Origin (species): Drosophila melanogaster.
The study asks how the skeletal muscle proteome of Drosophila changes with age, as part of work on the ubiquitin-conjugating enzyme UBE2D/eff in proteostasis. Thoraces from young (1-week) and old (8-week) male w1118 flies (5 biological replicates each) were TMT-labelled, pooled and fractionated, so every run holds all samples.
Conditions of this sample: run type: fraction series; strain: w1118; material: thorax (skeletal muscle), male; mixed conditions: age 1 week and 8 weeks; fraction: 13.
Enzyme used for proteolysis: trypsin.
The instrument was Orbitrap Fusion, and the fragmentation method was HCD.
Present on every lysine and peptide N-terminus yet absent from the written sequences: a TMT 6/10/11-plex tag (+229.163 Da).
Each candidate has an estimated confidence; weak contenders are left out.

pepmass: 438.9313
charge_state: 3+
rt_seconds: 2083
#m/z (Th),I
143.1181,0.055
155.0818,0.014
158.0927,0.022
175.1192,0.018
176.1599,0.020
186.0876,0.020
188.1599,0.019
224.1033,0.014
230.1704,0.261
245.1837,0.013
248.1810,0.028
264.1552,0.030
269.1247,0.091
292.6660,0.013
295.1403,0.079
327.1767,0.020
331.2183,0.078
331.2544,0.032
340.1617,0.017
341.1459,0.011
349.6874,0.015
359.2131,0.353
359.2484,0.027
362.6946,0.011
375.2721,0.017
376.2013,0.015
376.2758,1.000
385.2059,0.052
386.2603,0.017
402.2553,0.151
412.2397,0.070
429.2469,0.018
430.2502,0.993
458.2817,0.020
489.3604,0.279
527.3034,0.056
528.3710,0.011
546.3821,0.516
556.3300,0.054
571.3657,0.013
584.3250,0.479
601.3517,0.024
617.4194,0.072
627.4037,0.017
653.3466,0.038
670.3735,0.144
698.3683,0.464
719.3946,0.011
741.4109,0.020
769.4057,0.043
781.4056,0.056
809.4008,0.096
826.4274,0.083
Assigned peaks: PG internal = 155.0818, NA-CO internal = 158.0927, NA internal = 186.0876, whole tag = 230.1704, y_2(2+) = 245.1837, PGN internal = 269.1247, a_1 = 331.2183, APGN internal = 340.1617, b_1 = 359.2131, y_1-NH3 = 359.2484, y_1 = 376.2758, a_2 = 402.2553, b_2-H2O = 412.2397, b_2 = 430.2502, y_2 = 489.3604, b_3 = 527.3034, y_3-H2O = 528.3710, y_3 = 546.3821, a_4 = 556.3300, b_4 = 584.3250, y_4 = 617.4194, a_5 = 670.3735, b_5 = 698.3683, a_6 = 741.4109, b_6 = 769.4057, b_7-NH3 = 809.4008, b_7 = 826.4274
Peptide: EAPGNAGLK
ID confidence: 0.99
PTMs: only the fixed ones
Molecular formula: C52[13C]8H101N13[15N]2O17
Monoisotopic mass: 1313.7709 Da
Explained intensity: 89%
Bond coverage: 8 of 8
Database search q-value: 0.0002
Residues whose order the peaks leave open: none